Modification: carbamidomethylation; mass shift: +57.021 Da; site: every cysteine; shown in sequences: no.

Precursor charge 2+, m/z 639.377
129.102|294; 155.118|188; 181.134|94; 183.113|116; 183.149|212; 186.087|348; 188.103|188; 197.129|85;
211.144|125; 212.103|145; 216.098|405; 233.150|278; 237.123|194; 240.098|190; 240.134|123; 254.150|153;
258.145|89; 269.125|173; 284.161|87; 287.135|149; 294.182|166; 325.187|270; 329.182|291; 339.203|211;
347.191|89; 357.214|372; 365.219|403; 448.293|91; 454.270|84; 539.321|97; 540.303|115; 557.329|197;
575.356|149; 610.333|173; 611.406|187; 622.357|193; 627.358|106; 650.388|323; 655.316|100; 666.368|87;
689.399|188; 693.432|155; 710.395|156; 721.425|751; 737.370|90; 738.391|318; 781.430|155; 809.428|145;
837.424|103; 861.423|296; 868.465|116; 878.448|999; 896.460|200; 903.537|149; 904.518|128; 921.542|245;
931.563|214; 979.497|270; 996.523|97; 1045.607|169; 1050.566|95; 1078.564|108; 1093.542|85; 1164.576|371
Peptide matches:
  KEVPPVAPINTL (0.99)
Chemical formula: C59H100N14O17
Monoisotopic mass: 1276.7391 Da
Explained intensity: 39%
Cleavages seen: 7 of 11
Protein: CCHC-type domain-containing protein (egc-2, Q18244)
Species: Caenorhabditis elegans
Cleavage: one end was not made by the enzyme
Residues the ladder does not order: K1-E2, P5-V6, P8-I9, T11-L12
Fragment annotation:
233.15 → y2
240.13 → b2-H2O
258.15 → b2
294.18 → int VPP
325.19 → int PIN
329.18 → y3-H2O
339.20 → b3-H2O
347.19 → y3
357.21 → b3
365.22 → int PPVA
454.27 → b4
539.32 → y5-H2O
540.30 → y5-NH3
557.33 → y5
575.36 → int PPVAPI
650.39 → b6
693.43 → a7
721.43 → b7
903.54 → y9-H2O
904.52 → y9-NH3
921.54 → y9
931.56 → b9
1045.61 → b10

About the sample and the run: Sampled organism(s): Caenorhabditis elegans. Experimental condition: strain: syp-4::ha(ie29); gfp::cosa-1(meIs8); genotype: HA-tagged SYP-4, GFP-tagged COSA-1; material: meiotic nuclei from germline; time: young adult (48 hours after L1); medium: peptone-enriched nematode growth medium with E. coli OP50; treatment: bait: anti-HA antibody (SYP-4::HA); extract: anti-HA immunoprecipitation, in-gel digestion. The digesting enzyme was chymotrypsin.